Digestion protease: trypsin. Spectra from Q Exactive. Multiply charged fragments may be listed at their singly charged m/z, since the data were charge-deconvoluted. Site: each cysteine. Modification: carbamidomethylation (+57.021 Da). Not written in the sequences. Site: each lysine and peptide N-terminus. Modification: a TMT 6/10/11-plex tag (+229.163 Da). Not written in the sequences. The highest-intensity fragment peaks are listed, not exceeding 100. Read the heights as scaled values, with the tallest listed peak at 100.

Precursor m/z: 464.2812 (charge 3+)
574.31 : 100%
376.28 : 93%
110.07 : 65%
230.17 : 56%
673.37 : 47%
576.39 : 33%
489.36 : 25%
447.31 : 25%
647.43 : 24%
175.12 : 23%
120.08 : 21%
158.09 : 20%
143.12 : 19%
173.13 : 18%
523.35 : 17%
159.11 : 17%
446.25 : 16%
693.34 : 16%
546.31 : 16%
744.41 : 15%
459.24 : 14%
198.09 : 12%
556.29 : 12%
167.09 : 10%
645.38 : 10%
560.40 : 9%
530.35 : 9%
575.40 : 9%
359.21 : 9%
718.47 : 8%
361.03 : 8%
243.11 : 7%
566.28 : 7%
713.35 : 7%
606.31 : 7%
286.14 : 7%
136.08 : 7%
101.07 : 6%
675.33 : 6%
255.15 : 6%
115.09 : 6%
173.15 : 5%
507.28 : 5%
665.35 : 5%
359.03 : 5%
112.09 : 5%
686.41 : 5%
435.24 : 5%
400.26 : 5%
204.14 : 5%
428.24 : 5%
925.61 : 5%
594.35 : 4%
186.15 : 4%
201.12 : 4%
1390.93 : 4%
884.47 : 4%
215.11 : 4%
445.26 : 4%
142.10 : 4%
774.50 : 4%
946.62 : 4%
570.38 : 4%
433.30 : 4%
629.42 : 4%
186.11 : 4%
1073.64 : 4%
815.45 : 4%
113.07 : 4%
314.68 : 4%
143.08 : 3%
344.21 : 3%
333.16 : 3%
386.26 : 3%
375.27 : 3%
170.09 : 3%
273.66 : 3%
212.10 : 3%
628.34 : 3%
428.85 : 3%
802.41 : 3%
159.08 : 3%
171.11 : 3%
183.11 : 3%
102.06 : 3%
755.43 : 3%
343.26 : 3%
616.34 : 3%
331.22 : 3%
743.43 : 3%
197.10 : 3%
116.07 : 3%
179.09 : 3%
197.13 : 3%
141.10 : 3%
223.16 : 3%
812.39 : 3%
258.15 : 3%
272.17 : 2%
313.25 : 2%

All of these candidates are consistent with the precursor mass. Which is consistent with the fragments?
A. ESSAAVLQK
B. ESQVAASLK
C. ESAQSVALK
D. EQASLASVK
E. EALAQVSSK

(B)
Matches (b and y ions) = 3 for A, 11 for B, 5 for C, 2 for D and 2 for E.

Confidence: 99%
Peak assignments: {"574.31": "b3", "376.28": "y1", "230.17": "cleaved tag", "673.37": "b4", "576.39": "y3", "489.36": "y2", "647.43": "y4", "446.25": "b2", "546.31": "a3", "744.41": "b5", "556.29": "b3-H2O", "645.38": "a4", "359.21": "b1", "718.47": "y5", "101.07": "imm. Q", "428.24": "b2-H2O", "884.47": "b7-H2O", "629.42": "y4-H2O", "815.45": "b6", "102.06": "imm. E", "331.22": "a1"}